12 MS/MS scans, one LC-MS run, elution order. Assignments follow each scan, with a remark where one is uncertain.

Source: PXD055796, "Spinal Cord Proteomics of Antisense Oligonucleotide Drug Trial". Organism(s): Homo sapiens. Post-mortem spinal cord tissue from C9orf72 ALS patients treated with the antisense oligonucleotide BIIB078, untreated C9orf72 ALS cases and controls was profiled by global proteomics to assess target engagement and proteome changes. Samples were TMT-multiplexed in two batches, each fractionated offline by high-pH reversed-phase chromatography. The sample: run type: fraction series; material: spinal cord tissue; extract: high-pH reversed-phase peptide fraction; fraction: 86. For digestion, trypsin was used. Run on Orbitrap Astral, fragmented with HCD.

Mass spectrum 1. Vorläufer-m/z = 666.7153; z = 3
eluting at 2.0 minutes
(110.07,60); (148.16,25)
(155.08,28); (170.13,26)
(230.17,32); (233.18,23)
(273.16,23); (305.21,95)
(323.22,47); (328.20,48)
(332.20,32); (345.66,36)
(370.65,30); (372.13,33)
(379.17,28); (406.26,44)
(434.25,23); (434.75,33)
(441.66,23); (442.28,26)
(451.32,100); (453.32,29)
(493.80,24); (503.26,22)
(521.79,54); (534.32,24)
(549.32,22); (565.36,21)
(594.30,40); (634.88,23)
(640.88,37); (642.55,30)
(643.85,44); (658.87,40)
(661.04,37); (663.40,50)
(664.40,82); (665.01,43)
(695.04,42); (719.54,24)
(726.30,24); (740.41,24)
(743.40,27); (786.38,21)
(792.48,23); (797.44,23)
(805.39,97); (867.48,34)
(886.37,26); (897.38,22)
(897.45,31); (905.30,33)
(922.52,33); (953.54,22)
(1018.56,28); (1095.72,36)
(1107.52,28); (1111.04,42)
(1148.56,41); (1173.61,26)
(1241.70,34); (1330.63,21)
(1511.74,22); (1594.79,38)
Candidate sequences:
1. (tmtpro)-EC(cam)PNPK(tmtpro)PDK(tmtpro) isolated at M+1, 0.99
Peak annotations: 305.21 is intact tag, 332.20 is y3^2, 372.13 is internal-C(cam)PN, 406.26 is a1, 434.25 is b1, 451.32 is y1, 549.32 is y2-17, 594.30 is b2, 658.87 is b6-18^2, 663.40 is y3, 664.40 is y3+i, 805.39 is b4, 953.54 is internal-PNPK(tmtpro)PD, 1095.72 is y4

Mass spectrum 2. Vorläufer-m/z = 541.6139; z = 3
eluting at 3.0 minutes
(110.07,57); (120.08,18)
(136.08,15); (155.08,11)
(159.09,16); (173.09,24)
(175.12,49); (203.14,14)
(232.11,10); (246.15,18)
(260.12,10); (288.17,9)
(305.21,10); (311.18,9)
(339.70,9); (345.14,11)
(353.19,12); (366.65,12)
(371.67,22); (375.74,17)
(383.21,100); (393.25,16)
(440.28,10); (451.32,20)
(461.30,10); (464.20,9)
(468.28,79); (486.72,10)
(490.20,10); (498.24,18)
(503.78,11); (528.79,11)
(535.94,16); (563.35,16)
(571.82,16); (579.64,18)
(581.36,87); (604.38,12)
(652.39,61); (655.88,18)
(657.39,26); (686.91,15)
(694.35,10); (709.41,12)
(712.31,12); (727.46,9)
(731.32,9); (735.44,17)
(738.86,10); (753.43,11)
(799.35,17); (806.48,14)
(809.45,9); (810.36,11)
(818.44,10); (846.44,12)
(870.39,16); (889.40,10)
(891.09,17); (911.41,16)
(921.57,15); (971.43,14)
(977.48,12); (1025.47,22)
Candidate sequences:
1. (tmtpro)-YLATAST(-h2o)MDHAR, 0.80
Peak annotations: 110.07 is imm(H), 136.08 is imm(Y), 155.08 is internal-AT-18, 173.09 is internal-AT, 175.12 is y1, 246.15 is y2, 260.12 is internal-TAS, 305.21 is intact tag, 383.21 is y3, 440.28 is a1, 468.28 is b1, 498.24 is y4, 535.94 is prec-17^3, 563.35 is b2-18, 581.36 is b2, 652.39 is b3, 712.31 is y6, 735.44 is b4-18, 753.43 is b4, 799.35 is y7, 806.48 is b5-18, 870.39 is y8, 971.43 is y9

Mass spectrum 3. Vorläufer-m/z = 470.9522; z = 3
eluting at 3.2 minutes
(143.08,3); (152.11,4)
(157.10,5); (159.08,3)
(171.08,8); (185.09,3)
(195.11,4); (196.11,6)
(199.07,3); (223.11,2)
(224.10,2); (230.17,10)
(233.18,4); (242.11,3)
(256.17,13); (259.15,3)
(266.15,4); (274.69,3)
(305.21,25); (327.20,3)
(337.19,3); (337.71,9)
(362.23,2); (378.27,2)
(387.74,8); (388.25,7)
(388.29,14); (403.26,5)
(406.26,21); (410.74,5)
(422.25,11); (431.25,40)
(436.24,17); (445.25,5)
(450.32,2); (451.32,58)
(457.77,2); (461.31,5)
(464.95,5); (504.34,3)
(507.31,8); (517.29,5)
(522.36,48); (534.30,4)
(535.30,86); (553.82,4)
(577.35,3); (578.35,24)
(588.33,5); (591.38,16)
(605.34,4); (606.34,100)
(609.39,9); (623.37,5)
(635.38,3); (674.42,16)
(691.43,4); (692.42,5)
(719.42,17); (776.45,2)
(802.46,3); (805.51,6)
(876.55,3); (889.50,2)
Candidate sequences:
1. (tmtpro)-TEALTS(-h2o)AK(tmtpro), 0.60
2. (tmtpro)-TEALT(-h2o)SAK(tmtpro), 0.30
The doubt is over which residue is modified.
Peak annotations under the best match: 143.08 is internal-TS(-h2o)-28, 171.08 is internal-TS(-h2o), 224.10 is internal-TS(-h2o)A-18, 242.11 is internal-TS(-h2o)A, 305.21 is intact tag, 337.71 is y4-18^2, 378.27 is a1, 403.26 is y5^2, 406.26 is b1, 451.32 is y1, 464.95 is prec-18^3, 504.34 is y2-18, 507.31 is a2, 517.29 is b2-18, 522.36 is y2, 535.30 is b2, 578.35 is a3, 588.33 is b3-18, 591.38 is y3, 606.34 is b3, 674.42 is y4-18, 691.43 is a4, 692.42 is y4, 719.42 is b4, 802.46 is b5-18, 805.51 is y5, 876.55 is y6, 889.50 is b6

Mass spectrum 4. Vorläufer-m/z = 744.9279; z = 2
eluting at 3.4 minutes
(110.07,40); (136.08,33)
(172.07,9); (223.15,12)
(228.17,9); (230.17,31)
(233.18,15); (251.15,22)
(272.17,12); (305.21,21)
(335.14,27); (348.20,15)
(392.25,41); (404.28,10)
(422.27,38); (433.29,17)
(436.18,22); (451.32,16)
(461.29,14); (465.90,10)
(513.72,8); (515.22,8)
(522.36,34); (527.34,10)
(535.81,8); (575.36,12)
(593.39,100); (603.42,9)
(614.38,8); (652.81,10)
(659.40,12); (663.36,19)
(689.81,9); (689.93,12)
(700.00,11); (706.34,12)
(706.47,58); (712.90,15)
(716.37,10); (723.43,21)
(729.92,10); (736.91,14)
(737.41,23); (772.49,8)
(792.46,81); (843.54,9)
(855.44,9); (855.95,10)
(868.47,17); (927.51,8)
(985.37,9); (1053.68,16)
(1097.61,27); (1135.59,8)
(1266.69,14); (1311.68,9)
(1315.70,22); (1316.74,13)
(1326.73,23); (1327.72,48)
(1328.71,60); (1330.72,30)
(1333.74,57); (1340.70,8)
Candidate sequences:
1. NGYTPLHIAAK(tmtpro), 0.99
Peak annotations: 110.07 is imm(H), 136.08 is imm(Y), 172.07 is b2, 305.21 is intact tag, 335.14 is b3, 348.20 is internal-PLH, 422.27 is y5^2, 436.18 is b4, 451.32 is y1, 461.29 is internal-PLHI, 515.22 is b5-18, 522.36 is y2, 527.34 is y7^2, 593.39 is y3, 659.40 is y9^2, 706.47 is y4, 843.54 is y5, 1053.68 is y7

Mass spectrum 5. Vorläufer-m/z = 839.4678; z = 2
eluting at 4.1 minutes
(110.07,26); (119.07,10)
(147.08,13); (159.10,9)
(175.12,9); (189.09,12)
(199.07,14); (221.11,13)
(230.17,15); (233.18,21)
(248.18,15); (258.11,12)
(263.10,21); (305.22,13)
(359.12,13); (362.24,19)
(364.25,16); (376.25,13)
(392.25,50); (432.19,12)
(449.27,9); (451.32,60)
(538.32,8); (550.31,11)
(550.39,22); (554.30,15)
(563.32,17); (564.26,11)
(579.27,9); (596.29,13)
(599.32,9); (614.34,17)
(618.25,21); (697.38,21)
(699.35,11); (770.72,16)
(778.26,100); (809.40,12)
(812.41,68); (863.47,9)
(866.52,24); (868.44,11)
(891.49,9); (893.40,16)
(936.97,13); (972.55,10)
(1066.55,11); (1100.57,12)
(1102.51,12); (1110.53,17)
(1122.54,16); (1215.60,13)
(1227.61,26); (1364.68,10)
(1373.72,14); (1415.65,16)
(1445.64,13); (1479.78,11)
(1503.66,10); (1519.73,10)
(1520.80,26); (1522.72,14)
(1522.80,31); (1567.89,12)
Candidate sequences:
1. (tmtpro)-SSAFDTSQVK(tmtpro), 0.99
Peak annotations: 364.25 is a1, 392.25 is b1, 451.32 is y1, 550.31 is b3, 550.39 is y2, 697.38 is b4, 812.41 is b5, 866.52 is y5, 1110.53 is b8-18, 1227.61 is b9

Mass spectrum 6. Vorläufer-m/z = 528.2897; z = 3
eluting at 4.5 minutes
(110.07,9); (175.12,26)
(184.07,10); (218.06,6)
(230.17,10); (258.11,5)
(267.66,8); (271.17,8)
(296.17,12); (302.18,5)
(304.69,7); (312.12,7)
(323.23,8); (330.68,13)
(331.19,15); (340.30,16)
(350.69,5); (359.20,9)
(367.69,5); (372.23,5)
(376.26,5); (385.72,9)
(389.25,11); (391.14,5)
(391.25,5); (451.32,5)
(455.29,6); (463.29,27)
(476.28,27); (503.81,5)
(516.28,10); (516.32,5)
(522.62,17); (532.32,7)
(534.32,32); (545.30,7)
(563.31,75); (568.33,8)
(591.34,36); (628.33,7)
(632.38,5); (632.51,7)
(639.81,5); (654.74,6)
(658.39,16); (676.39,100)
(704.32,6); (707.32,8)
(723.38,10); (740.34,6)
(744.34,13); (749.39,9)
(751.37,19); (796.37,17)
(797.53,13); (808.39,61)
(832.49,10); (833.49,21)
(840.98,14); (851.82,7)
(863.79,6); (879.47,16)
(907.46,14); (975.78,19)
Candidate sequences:
1. (tmtpro)-TGAGC(cam)GVLSSTLR, 0.99
Peak annotations: 175.12 is y1, 218.06 is internal-GC(cam), 271.17 is y2-17, 389.25 is y3, 463.29 is b2, 476.28 is y4, 522.62 is prec-17^3, 534.32 is b3, 545.30 is y5-18, 563.31 is y5, 591.34 is b4, 658.39 is y6-18, 676.39 is y6, 723.38 is a5, 751.37 is b5, 808.39 is b6, 832.49 is y8, 879.47 is a7, 907.46 is b7

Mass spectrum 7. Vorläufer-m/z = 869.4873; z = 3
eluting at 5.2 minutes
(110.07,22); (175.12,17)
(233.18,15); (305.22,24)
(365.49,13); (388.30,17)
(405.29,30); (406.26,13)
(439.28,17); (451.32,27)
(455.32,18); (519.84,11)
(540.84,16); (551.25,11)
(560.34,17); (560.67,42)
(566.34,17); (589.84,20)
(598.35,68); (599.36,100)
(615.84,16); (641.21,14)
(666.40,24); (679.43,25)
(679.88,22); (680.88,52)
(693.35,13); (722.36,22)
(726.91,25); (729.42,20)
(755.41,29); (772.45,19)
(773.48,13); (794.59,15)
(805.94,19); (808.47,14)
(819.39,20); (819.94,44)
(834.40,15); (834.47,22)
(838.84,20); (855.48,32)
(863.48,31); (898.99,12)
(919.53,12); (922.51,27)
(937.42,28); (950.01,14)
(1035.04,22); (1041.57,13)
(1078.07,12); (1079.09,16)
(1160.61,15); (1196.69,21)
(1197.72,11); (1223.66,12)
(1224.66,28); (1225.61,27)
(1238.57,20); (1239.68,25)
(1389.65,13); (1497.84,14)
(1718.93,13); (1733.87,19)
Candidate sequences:
1. (tmtpro)-K(tmtpro)TGQGDYPLNNELDK(tmtpro) isolated at M+2, 0.99
Peak annotations: 451.32 is y1, 540.84 is b5^2, 566.34 is y2, 589.84 is b6-17^2, 598.35 is b6^2, 679.43 is y3, 679.88 is b7^2, 808.47 is y4, 898.99 is b11^2, 922.51 is y5

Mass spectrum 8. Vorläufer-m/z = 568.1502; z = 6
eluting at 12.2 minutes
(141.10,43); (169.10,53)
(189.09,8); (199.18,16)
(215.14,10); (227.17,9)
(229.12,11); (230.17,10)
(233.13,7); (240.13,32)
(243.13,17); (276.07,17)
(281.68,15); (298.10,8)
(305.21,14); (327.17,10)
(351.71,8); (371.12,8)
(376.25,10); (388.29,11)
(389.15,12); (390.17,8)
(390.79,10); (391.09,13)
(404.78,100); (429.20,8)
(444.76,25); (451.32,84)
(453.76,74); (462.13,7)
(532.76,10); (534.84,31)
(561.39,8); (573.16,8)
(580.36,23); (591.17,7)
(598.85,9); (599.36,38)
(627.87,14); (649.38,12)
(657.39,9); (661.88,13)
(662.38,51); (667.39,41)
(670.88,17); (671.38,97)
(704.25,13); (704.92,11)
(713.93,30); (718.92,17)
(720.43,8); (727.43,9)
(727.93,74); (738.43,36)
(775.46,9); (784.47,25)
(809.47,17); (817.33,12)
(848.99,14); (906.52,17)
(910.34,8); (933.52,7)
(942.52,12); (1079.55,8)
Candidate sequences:
1. (tmtpro)-AK(tmtpro)PYEGSILEADC(cam)DILIPAASEK(tmtpro) isolated at M+1, 0.99
Peak annotations: 141.10 is internal-PA-28, 169.10 is internal-PA, 199.18 is internal-IL-28, 215.14 is internal-LE-28, 227.17 is internal-IL, 229.12 is internal-DI, 240.13 is internal-PAA, 243.13 is internal-LE, 276.07 is internal-DC(cam), 281.68 is y2-18^2, 305.21 is intact tag, 327.17 is internal-PAAS, 376.25 is b1, 389.15 is internal-C(cam)DI, 390.17 is internal-PYE, 391.09 is internal-DC(cam)D, 404.78 is b2^2, 429.20 is internal-LEAD, 444.76 is y6-18^2, 451.32 is y1, 453.76 is y6^2, 462.13 is internal-ADC(cam)D, 534.84 is b4^2, 580.36 is y2, 599.36 is b5^2, 627.87 is b6^2, 649.38 is y3-18, 662.38 is b7-18^2, 667.39 is y3, 671.38 is b7^2, 718.92 is b8-18^2, 720.43 is y4-18, 727.93 is b8^2, 738.43 is y4, 775.46 is b9-18^2, 784.47 is b9^2, 809.47 is y5, 848.99 is b10^2, 906.52 is y6, 1079.55 is b14^2

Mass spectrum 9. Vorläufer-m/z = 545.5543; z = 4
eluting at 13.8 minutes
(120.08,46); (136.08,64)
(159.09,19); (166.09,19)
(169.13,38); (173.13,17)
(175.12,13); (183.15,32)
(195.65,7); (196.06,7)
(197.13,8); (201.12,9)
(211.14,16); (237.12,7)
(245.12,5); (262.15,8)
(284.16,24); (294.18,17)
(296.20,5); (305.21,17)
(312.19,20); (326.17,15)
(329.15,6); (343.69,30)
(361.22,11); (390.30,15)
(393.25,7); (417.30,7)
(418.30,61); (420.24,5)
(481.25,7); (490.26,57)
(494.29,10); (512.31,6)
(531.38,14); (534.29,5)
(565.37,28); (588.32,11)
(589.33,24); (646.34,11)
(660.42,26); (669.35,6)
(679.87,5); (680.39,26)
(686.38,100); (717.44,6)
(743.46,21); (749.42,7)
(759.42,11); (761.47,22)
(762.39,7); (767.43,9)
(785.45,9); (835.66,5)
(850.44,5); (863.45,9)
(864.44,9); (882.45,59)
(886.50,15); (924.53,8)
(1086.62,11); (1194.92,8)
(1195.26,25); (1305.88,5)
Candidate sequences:
1. (tmtpro)-LFDSDPITVTVPVEVSR isolated at M+1, 0.99
Peak annotations: 120.08 is imm(F), 169.13 is internal-VP-28, 173.13 is internal-TV-28, 175.12 is y1, 183.15 is internal-PI-28, 197.13 is internal-VP, 201.12 is internal-TV, 211.14 is internal-PI, 237.12 is y4-17^2, 245.12 is y2-17, 262.15 is y2, 294.18 is internal-PIT-18, 296.20 is internal-VPV, 305.21 is intact tag, 312.19 is internal-PIT, 326.17 is internal-DPI, 343.69 is y6^2, 361.22 is y3, 390.30 is a1, 418.30 is b1, 490.26 is y4, 512.31 is internal-PITVT, 565.37 is b2, 589.33 is y5, 669.35 is y6-17, 680.39 is b3, 686.38 is y6, 749.42 is b4-18, 767.43 is b4, 785.45 is y7, 864.44 is b5-18, 882.45 is b5, 886.50 is y8, 1086.62 is y10

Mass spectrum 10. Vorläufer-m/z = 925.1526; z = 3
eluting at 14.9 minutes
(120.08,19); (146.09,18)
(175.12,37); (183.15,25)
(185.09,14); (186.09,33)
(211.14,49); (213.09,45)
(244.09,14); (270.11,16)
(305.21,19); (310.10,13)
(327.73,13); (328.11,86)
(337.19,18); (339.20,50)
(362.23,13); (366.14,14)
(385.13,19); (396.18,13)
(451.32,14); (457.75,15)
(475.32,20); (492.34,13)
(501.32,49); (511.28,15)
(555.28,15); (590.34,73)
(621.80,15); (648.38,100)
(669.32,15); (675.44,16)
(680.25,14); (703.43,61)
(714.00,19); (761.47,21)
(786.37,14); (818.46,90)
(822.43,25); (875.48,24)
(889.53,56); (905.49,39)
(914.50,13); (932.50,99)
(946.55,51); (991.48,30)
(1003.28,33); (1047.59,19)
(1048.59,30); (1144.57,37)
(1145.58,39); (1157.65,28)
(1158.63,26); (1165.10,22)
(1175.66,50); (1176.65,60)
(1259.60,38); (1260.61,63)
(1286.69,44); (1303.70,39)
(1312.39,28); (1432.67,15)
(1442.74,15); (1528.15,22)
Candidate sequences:
1. (tmtpro)-GLDLN(deam)GGPDDPLQQTGQLFGGLVR isolated at M+1, 0.90
Peak annotations: 120.08 is imm(F), 175.12 is y1, 183.15 is internal-PL-28, 185.09 is internal-PD-28, 186.09 is internal-GQ, 211.14 is internal-PL, 213.09 is internal-PD, 305.21 is intact tag, 328.11 is internal-PDD, 339.20 is internal-PLQ, 362.23 is b1, 385.13 is internal-GPDD, 475.32 is b2, 501.32 is y5, 590.34 is b3, 648.38 is y6, 675.44 is a4, 703.43 is b4, 761.47 is y7, 818.46 is b5, 875.48 is b6, 889.53 is y8, 914.50 is b7-18, 932.50 is b7, 946.55 is y9, 1047.59 is y10, 1048.59 is y10+i, 1144.57 is b9, 1145.58 is b9+i, 1157.65 is y11-18, 1158.63 is y11-17, 1175.66 is y11, 1259.60 is b10, 1260.61 is b10+i, 1286.69 is y12-17, 1303.70 is y12

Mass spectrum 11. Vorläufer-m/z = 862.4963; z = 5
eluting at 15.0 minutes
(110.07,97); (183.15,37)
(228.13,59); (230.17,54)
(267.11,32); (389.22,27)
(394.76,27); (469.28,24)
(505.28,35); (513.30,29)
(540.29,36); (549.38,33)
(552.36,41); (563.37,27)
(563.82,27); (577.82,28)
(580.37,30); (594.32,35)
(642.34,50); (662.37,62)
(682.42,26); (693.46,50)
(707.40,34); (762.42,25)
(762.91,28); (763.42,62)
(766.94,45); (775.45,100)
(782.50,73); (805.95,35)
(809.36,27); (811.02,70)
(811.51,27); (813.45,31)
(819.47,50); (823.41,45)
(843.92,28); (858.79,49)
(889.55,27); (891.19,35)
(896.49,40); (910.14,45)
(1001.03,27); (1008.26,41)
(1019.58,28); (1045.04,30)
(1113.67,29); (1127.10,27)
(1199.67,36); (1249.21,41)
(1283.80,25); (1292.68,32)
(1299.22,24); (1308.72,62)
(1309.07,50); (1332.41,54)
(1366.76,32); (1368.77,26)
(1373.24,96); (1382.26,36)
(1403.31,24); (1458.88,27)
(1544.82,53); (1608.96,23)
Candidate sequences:
1. (tmtpro)-DIEIIHEELQLK(tmtpro)DEEMIGPIIDK(tmtpro)LEK(tmtpro) isolated at M+1, 0.90
Peak annotations: 110.07 is imm(H), 513.30 is b6^2, 563.37 is y4^2, 577.82 is b7^2, 580.37 is y2, 642.34 is b8^2, 662.37 is b3, 762.91 is b10^2, 775.45 is b4, 782.50 is y8^2, 811.02 is y9^2, 819.47 is b11^2, 858.79 is b16^3, 896.49 is b17^3

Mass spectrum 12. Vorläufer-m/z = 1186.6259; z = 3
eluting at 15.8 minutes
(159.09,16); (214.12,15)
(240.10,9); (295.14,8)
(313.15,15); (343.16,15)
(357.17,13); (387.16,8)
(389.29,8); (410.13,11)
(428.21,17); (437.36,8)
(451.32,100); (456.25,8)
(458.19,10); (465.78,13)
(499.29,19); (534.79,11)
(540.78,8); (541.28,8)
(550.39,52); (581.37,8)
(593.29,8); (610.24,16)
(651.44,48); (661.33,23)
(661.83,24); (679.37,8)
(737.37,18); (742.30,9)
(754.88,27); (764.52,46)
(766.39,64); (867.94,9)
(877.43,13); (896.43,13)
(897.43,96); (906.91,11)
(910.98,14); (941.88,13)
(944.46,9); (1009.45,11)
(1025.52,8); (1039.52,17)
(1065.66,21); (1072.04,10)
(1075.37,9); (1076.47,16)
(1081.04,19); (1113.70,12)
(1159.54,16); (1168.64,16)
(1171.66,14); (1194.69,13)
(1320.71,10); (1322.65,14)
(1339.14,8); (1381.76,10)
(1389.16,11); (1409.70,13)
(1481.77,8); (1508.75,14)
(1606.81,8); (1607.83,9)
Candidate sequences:
1. (tmtpro)-ASSTDMPSQISVVNVDQLWEDSVLTVK(tmtpro) isolated at M+1, 0.85
Peak annotations: 159.09 is imm(W), 214.12 is internal-VN, 295.14 is internal-PSQ-18, 313.15 is internal-PSQ, 343.16 is internal-VDQ, 428.21 is internal-VNVD, 451.32 is y1, 550.39 is y2, 651.44 is y3, 764.52 is y4, 766.39 is b5, 897.43 is b6, 1065.66 is y7, 1194.69 is y8, 1322.65 is b10, 1409.70 is b11, 1508.75 is b12, 1607.83 is b13